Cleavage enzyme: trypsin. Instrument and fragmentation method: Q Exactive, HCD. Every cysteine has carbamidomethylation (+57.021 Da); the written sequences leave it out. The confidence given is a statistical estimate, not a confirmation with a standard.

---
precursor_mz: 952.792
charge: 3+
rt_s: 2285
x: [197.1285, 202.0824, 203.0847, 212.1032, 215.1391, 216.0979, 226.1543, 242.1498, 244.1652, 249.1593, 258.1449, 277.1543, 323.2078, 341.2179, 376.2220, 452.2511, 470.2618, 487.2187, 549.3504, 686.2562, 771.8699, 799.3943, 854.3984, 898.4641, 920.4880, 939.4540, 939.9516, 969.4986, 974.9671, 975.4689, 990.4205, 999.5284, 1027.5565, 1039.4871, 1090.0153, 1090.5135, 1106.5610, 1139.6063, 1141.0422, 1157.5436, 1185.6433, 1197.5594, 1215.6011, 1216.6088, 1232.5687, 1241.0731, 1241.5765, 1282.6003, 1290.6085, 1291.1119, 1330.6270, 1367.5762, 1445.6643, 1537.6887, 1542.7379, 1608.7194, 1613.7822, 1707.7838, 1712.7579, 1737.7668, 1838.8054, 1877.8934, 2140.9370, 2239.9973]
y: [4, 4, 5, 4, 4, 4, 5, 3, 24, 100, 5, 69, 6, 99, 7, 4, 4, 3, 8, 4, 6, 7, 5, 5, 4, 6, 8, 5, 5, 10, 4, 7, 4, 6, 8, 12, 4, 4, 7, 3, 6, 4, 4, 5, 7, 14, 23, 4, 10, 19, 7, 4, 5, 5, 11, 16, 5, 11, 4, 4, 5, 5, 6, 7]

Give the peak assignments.
244.17 y2 +PK; 341.22 y3 +P; 470.26 y4 +E; 999.53 y8; 1215.60 y10 +TD; 1330.63 y11 +D; 1445.66 y12 +D; 1608.72 y13 +Y; 1707.78 y14 +V; 854.40 y14^2; 1877.89 y16 +GI; 939.45 y16^2; 974.97 y17^2 +A; 1039.49 y18^2 +E; 1090.02 y19^2 +T; 1197.56 y21^2 +NT; 1241.07 y22^2 +S; 1290.61 y23^2 +V; 277.15 b2 +YI; 376.22 b3 +V; 226.15 y2-18; 323.21 y3-18; 452.25 y4-18; 1232.57 y22-17^2; 249.16 a2; 202.08 int. SN; 216.10 int. NT; 242.15 int. AGI; 939.95 y16^2 M+1; 975.47 y17^2 M+1; 1090.51 y19^2 M+1; 1216.61 y10 M+1; 1241.58 y22^2 M+1; 1291.11 y23^2 M+1

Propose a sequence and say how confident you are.
YIVSNTTEAGIVYDDTDRLEMEPPK (0.99)

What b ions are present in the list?
b2 and b3.

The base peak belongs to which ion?
It is a2 at m/z 249.1593: the first 2 residues (YI), charge 1+, minus CO.

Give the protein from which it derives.
Mannitol dehydrogenase domain protein (ROSINTL182_05882, C7G7K8), residues 151 to 175 (shared; other genes: 1).